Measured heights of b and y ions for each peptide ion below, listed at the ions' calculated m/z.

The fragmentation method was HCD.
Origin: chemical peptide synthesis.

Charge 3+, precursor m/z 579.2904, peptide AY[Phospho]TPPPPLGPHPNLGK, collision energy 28
147.11 | 4 = y1
204.13 | 3 = y2
315.07 | 62 = b2
317.22 | 2 = y3
381.72 | 2 = y7 2+
410.23 | 3 = y8 2+
416.12 | 47 = b3
513.17 | 2 = b4
515.30 | 10 = y10 2+
528.31 | 16 = y5
563.82 | 61 = y11 2+
610.23 | 5 = b5
612.35 | 87 = y12 2+
660.87 | 100 = y13 2+
665.37 | 1 = y6
707.28 | 2 = b6
711.40 | 8 = y14 2+
762.43 | 4 = y7
819.45 | 7 = y8
932.53 | 3 = y9
1029.58 | 14 = y10
1126.64 | 19 = y11
1223.69 | 12 = y12

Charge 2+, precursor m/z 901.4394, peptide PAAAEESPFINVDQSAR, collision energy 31
169.10 | 38 = b2
175.12 | 8 = y1
240.13 | 60 = b3
246.16 | 2 = y2
311.17 | 30 = b4
333.19 | 6 = y3
440.21 | 21 = b5
461.25 | 32 = y4
569.26 | 15 = b6
573.80 | 3 = y10 2+
576.27 | 11 = y5
617.31 | 1 = y11 2+
656.29 | 16 = b7
675.34 | 7 = y6
789.38 | 26 = y7
900.41 | 3 = b9
902.47 | 20 = y8
1013.49 | 2 = b10
1049.54 | 8 = y9
1146.59 | 100 = y10
1233.62 | 46 = y11
1362.66 | 26 = y12
1491.71 | 21 = y13
1562.74 | 15 = y14
1633.78 | 7 = y15
1704.82 | 4 = y16

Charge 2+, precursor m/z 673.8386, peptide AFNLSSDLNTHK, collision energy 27
147.11 | 3 = y1
219.11 | 23 = b2
284.17 | 7 = y2
333.16 | 54 = b3
385.22 | 5 = y3
446.24 | 9 = b4
451.22 | 3 = y8 2+
499.26 | 7 = y4
507.76 | 4 = y9 2+
533.27 | 5 = b5
564.79 | 24 = y10 2+
612.35 | 8 = y5
638.32 | 10 = y11 2+
727.37 | 9 = y6
735.33 | 2 = b7
814.41 | 36 = y7
901.44 | 100 = y8
1014.52 | 29 = y9
1128.56 | 26 = y10

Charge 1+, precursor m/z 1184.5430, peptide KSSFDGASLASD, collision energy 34
216.13 | 9 = b2
221.08 | 3 = y2
292.11 | 6 = y3
303.17 | 8 = b3
405.20 | 4 = y4
492.23 | 5 = y5
565.26 | 100 = b5
620.29 | 2 = y7
622.28 | 12 = b6
693.32 | 62 = b7
735.32 | 5 = y8
780.35 | 41 = b8
893.44 | 49 = b9
964.47 | 41 = b10
1051.51 | 16 = b11
1056.45 | 2 = y11

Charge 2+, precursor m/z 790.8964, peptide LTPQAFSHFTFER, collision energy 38
175.12 | 67 = y1
215.14 | 15 = b2
304.16 | 11 = y2
418.71 | 20 = y6 2+
451.23 | 20 = y3
462.22 | 13 = y7 2+
535.76 | 7 = y8 2+
552.28 | 46 = y4
571.27 | 15 = y9 2+
635.30 | 7 = y10 2+
683.83 | 30 = y11 2+
699.35 | 67 = y5
734.35 | 2 = y12 2+
836.40 | 54 = y6
923.44 | 85 = y7
1070.51 | 72 = y8
1141.54 | 100 = y9
1269.60 | 24 = y10
1366.65 | 31 = y11

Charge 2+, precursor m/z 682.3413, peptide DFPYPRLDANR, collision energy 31
175.12 | 5 = y1
263.10 | 1 = b2
360.16 | 1 = b3
360.20 | 15 = y3
421.24 | 2 = y7 2+
551.29 | 8 = y9 2+
588.31 | 1 = y5
624.83 | 100 = y10 2+
889.46 | 5 = b7
1004.48 | 8 = b8
1189.56 | 2 = b10

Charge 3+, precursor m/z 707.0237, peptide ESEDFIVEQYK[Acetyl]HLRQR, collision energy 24
217.08 | 3 = b2
440.27 | 1 = y6 2+
461.15 | 1 = b4
521.80 | 2 = y7 2+
585.83 | 9 = y8 2+
608.22 | 1 = b5
650.35 | 40 = y9 2+
699.88 | 100 = y10 2+
756.43 | 73 = y11 2+
829.96 | 31 = y12 2+
887.47 | 29 = y13 2+
951.99 | 27 = y14 2+
995.51 | 8 = y15 2+

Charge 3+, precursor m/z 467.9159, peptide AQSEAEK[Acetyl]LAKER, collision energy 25
175.12 | 3 = y1
200.10 | 15 = b2
287.14 | 2 = b3
393.75 | 2 = y6 2+
450.23 | 2 = b8 2+
458.27 | 4 = y7 2+
493.79 | 10 = y8 2+
503.29 | 3 = y4
558.31 | 8 = y9 2+
601.82 | 100 = y10 2+
616.38 | 2 = y5
665.85 | 2 = y11 2+
786.48 | 1 = y6

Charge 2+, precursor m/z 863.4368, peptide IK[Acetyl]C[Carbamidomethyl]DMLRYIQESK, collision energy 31
147.11 | 19 = y1
234.14 | 80 = y2
284.20 | 79 = b2
559.25 | 11 = b4
561.78 | 13 = b8 2+
604.33 | 18 = y5
806.89 | 77 = y12 2+
959.48 | 16 = b7
1122.54 | 35 = b8
1167.62 | 18 = y9
1235.63 | 43 = b9
1363.69 | 39 = b10
1442.68 | 100 = y11
1492.73 | 36 = b11

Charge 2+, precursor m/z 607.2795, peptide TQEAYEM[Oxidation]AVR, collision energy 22
175.12 | 15 = y1
230.11 | 85 = b2
359.16 | 31 = b3
430.19 | 15 = b4
621.30 | 23 = y5
784.37 | 31 = y6
855.40 | 38 = y7
984.45 | 100 = y8

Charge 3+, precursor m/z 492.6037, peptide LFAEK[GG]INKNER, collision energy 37
175.12 | 23 = y1
261.16 | 12 = b2
304.16 | 9 = y2
330.67 | 2 = y5 2+
332.20 | 1 = b3
387.22 | 2 = y6 2+
418.20 | 25 = y3
508.29 | 40 = y7 2+
546.30 | 26 = y4
572.81 | 20 = y8 2+
608.33 | 56 = y9 2+
660.34 | 100 = y5
681.86 | 25 = y10 2+
703.38 | 2 = b5
773.43 | 85 = y6
1015.56 | 22 = y7
1144.61 | 10 = y8
1215.64 | 2 = y9

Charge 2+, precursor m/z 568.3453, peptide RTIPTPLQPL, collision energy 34
132.10 | 3 = y1
229.15 | 100 = y2
285.17 | 1 = b5 2+
333.70 | 2 = b6 2+
371.24 | 6 = b3
569.34 | 27 = b5
779.48 | 22 = b7
907.54 | 82 = b8

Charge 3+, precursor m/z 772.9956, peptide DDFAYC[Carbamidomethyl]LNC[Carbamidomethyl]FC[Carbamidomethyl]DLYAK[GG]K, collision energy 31
147.11 | 28 = y1
231.06 | 70 = b2
378.13 | 100 = b3
389.25 | 52 = y2
449.17 | 47 = b4
460.29 | 64 = y3
506.25 | 3 = y7 2+
612.23 | 9 = b5
623.35 | 67 = y4
659.80 | 8 = y9 2+
716.82 | 15 = y10 2+
736.44 | 32 = y5
772.26 | 5 = b6
851.46 | 40 = y6
853.38 | 30 = y12 2+
885.34 | 4 = b7
934.91 | 38 = y13 2+
1011.49 | 55 = y7
1043.96 | 4 = y15 2+
1158.56 | 35 = y8
1318.59 | 25 = y9
1432.63 | 27 = y10
1545.72 | 11 = y11